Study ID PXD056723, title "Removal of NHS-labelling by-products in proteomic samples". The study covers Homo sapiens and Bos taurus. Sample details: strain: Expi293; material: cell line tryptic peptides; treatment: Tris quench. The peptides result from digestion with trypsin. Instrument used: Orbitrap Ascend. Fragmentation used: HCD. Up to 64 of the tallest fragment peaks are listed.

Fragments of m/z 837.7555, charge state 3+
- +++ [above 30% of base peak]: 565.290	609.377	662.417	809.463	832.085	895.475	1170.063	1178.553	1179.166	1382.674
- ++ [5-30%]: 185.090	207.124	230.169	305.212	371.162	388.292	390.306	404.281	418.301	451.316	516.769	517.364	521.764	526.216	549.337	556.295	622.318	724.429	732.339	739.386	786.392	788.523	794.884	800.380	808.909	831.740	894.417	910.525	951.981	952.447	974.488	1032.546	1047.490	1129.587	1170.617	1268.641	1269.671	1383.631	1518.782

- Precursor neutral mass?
  Taking the proton mass 1.00728 off the m/z and then multiplying by 3 gives 2510.245 Da.

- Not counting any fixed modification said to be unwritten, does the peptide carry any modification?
  Yes. Reportable: a TMTpro tag on the N-terminus and a TMTpro tag on K17.

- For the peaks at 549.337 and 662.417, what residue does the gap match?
  Here the gap is 113.080, a match for leucine or isoleucine (L/I) with its residue mass of 113.084.

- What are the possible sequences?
  (tmtpro)-IMLFTNEDNPHGNDSAK(tmtpro) [99%]

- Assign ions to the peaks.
  451.316	y1
609.377	y3
895.475	y6
1032.546	y7
516.769	y7 2+
1129.587	y8
565.290	y8 2+
622.318	y9 2+
1047.490	y16 2+
418.301	b1
549.337	b2
662.417	b3
910.525	b5
1268.641	b8
1382.674	b9
808.909	b11 2+
894.417	b13 2+
556.295	y8-H2O 2+
800.380	b11-NH3 2+
390.306	a1
831.740	precursor-H2O 3+
832.085	precursor-NH3 3+
305.212	intact tag

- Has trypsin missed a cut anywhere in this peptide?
  None were missed.

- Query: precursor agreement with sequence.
  Compared with the calculated m/z (837.7646), the error amounts to -10.9 ppm.

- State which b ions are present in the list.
  b1, b2, b3, b5, b8, b9, b11 and b13.

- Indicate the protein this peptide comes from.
  X-ray repair cross-complementing protein 6 (XRCC6, P12956, Homo sapiens), residues 166 to 182.